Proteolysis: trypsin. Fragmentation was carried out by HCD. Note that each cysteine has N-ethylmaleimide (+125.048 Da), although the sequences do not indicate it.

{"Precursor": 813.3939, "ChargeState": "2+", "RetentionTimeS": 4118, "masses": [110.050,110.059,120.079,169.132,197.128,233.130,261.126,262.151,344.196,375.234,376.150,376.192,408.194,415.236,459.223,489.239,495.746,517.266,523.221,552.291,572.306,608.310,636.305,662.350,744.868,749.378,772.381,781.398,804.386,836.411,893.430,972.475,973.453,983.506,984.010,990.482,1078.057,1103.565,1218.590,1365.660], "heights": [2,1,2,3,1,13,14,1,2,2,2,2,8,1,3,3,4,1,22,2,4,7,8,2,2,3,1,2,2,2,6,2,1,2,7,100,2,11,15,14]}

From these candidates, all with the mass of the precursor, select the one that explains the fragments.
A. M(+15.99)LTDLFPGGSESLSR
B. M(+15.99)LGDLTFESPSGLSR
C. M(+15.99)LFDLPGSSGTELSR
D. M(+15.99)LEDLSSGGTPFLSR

Chosen: C (M(+15.99)LFDLPGSSGTELSR). Matching the b and y ions to the spectrum gives 4 for A, 4 for B, 16 for C and 4 for D.

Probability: 0.99
Interpreted peaks: 120.079 = imm. F | 197.128 = b2-CH4SO | 233.130 = a2 | 261.126 = b2 | 262.151 = y2 | 344.196 = b3-CH4SO | 375.234 = y3 | 408.194 = b3 | 459.223 = b4-CH4SO | 495.746 = y10++ | 523.221 = b4 | 552.291 = y11++ | 572.306 = b5-CH4SO | 608.310 = a5 | 636.305 = b5 | 662.350 = y6 | 749.378 = y7 | 781.398 = parent-CH4SO++ | 804.386 = parent-H2O++ | 836.411 = y8 | 893.430 = y9 | 972.475 = y10-H2O | 973.453 = y10-NH3 | 990.482 = y10 | 1103.565 = y11 | 1218.590 = y12 | 1365.660 = y13